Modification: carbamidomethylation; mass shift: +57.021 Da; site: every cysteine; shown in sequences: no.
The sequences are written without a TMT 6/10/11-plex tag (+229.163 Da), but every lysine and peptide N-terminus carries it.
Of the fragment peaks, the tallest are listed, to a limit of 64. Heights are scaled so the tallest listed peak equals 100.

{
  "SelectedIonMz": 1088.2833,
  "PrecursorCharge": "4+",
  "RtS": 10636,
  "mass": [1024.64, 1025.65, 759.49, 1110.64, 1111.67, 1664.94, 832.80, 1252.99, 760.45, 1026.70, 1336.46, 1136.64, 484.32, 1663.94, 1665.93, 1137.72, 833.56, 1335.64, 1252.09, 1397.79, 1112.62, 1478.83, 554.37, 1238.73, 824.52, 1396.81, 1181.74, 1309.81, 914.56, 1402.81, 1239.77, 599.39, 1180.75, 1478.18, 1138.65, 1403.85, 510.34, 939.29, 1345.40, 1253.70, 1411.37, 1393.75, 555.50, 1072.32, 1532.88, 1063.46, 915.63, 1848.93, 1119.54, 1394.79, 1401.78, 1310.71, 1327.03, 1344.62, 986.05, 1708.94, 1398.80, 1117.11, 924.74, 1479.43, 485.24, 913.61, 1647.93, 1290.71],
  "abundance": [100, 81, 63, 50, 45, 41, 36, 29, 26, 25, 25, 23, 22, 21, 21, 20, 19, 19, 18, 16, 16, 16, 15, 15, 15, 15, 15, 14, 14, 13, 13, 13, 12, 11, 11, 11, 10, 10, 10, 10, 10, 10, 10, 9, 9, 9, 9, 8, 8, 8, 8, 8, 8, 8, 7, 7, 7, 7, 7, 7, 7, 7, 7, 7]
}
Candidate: SPETDPPAPPALESDNPSQPETSLPGISAQPVSDLDPDPR - 0.90
Formula: C184[13C]4H294N47[15N]O70
Theoretical neutral mass: 4349.1026 Da
Bond coverage: 12 of 39
Precursor neutral mass: 4349.104 Da
Order not shown by the fragments: S1-D5, P6-A8, P9-L12, E13-N16, P17-L24, P25-I27, P31-V32, S33-L35, P37-R40
Annotation:
484.32 y(4)
485.24 y(4) iso1
599.39 y(5)
759.49 b(5)
760.45 b(5) iso1
832.80 y(16)^2+
914.56 y(8)
915.63 y(8) iso1
924.74 b(16)^2+
1024.64 b(8)
1025.65 b(8) iso1
1110.64 y(10)
1238.73 y(11)
1239.77 y(11) iso1
1252.09 y(24)^2+
1309.81 y(12)
1310.71 y(12) iso1
1344.62 b(24)^2+
1396.81 y(13)
1402.81 b(12)
1403.85 b(12) iso1
1478.18 b(27)^2+
1663.94 y(16)

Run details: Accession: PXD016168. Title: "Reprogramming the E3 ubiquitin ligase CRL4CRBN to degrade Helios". Sample: Homo sapiens. Sample details: run type: fraction series; strain: Jurkat; material: cells; health: T-cell acute lymphoblastic leukemia cell line; time: 4 hours; tmt channels: vehicle (DMSO) x3, ALV1 1 µM, ALV2 1 µM; fraction: 18. Digested with trypsin. Instrument used: Orbitrap Fusion Lumos. Fragmentation used: CID. Low-resolution MS/MS; allow 0.5 m/z on fragment masses.